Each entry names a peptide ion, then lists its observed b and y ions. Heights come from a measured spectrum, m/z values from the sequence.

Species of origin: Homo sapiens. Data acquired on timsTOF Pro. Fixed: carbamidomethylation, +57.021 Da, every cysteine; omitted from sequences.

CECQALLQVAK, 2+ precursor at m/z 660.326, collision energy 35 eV
218.150 87 y2
290.081 83 b2
742.482 56 y7
870.541 100 y8
1030.571 9 y9

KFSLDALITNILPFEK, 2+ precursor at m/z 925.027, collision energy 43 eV
423.224 80 y3
520.277 71 y4
591.314 100 b5
633.361 84 y5
662.351 35 b6
746.445 63 y6
775.435 36 b7
860.488 41 y7
888.519 39 b8
961.535 68 y8
1074.619 59 y9
1103.609 79 b10
1187.703 42 y10
1216.694 37 b11
1258.741 70 y11
1329.778 50 b12

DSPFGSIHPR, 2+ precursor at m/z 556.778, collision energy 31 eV
272.172 42 y2
409.231 13 y3
447.187 15 b4
504.209 21 b5
522.315 12 y4
609.347 63 y5
666.368 100 y6
813.437 84 y7
910.489 31 y8

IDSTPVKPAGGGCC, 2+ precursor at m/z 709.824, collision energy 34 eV
229.118 100 b2
316.150 90 b3
510.144 97 y5
613.319 55 b6
678.233 75 y7
741.414 91 b7
806.328 41 y8
1002.450 78 y10
1190.529 25 y12
1240.599 45 b13
1305.556 80 y13

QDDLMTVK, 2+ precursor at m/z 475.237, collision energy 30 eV
246.181 33 y2
347.229 29 y3
478.269 100 y4
591.353 28 y5
706.380 33 y6
821.407 23 y7

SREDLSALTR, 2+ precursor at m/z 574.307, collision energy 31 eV
373.183 75 b3
460.288 63 y4
488.210 62 b4
547.320 49 y5
660.404 100 y6
688.326 38 b6
759.363 53 b7
872.447 67 b8
904.473 83 y8
973.495 55 b9